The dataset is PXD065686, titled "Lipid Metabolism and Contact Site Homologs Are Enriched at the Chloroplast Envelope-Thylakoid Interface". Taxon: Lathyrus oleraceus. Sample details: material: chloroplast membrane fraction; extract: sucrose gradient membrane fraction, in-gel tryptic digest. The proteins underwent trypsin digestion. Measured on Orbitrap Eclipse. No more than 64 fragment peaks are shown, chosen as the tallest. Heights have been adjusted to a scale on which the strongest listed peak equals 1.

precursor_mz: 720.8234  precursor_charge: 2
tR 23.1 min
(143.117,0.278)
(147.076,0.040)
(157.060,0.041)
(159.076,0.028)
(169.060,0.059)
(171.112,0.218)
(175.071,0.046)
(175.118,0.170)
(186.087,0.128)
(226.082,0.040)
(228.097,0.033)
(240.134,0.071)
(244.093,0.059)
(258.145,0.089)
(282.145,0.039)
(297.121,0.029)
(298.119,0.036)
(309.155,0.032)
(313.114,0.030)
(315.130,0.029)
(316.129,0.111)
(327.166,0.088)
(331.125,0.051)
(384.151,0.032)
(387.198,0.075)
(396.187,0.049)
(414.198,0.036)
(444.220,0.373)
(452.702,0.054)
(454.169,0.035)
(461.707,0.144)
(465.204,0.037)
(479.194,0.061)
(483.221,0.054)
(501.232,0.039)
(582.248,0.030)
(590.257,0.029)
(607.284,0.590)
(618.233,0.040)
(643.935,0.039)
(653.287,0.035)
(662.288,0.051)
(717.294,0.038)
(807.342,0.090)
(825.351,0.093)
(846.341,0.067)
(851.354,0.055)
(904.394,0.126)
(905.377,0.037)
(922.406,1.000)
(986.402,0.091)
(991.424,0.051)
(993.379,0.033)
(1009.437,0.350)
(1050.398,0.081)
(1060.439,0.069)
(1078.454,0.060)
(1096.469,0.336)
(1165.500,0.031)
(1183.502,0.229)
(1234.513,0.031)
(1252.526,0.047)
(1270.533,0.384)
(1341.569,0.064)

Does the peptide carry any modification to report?
Yes; dioxidation on W8.

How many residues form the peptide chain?
Peptide length = 13 residues.

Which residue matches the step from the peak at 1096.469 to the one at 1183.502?
Gap 87.033: serine (S), residue mass 87.032.

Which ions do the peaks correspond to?
a_2 (143.117) | internal SS-CO (147.076) | internal SS-H2O (157.060) | internal AS (159.076) | b_2 (171.112) | internal SS (175.071) | y_1 (175.118) | b_3-H2O (240.134) | b_3 (258.145) | internal PW(+31.99) (316.129) | b_4-H2O (327.166) | y_3 (387.198) | b_5-H2O (414.198) | y_4 (444.220) | y_7-H2O++ (452.702) | y_7++ (461.707) | internal PW(+31.99)Y (479.194) | b_6-H2O (501.232) | y_5-NH3 (590.257) | y_5 (607.284) | y_12-H2O++ (662.288) | y_6-H2O (807.342) | y_6 (825.351) | y_7-H2O (904.394) | y_7-NH3 (905.377) | y_7 (922.406) | y_8-H2O (991.424) | y_8 (1009.437) | y_9-H2O (1078.454) | y_9 (1096.469) | y_10-H2O (1165.500) | y_10 (1183.502) | y_11-H2O (1252.526) | y_11 (1270.533) | y_12 (1341.569)

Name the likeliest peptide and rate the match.
VASSSSPW(+31.99)YGPDR
ID confidence: fairly high